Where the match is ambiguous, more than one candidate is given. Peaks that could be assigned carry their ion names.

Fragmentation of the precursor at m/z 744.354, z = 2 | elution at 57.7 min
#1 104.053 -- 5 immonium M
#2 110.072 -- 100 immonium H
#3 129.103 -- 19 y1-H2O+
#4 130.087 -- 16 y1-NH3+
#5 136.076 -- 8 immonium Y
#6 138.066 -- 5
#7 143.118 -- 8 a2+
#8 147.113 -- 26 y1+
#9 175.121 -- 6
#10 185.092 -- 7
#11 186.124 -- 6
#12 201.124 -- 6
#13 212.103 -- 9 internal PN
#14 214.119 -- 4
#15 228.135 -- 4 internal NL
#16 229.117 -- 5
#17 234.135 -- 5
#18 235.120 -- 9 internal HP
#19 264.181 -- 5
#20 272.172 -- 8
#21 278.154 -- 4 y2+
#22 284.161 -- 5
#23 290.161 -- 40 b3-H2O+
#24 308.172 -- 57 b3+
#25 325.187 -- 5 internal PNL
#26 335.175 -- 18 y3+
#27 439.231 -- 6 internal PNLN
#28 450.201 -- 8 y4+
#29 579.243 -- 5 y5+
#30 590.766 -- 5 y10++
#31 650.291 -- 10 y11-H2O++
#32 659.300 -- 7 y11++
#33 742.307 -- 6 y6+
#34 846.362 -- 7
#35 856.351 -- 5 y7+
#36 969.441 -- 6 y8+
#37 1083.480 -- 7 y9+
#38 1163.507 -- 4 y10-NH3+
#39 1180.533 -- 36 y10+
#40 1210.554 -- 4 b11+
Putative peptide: AVHPNLNYEDGMK (near certain)
Modifications: none; Matched intensity: 87%; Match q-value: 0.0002; Protein: MICOS complex subunit MIC60-2 (immt-2, Q9XXN2); Position in protein: 297-309; Taxon: Caenorhabditis elegans; Observed mass: 1486.693 Da

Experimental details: Species listed for the study: Caenorhabditis elegans and Homo sapiens. Digestion protease: trypsin. The spectra come from Q Exactive HF, and fragmentation was by HCD.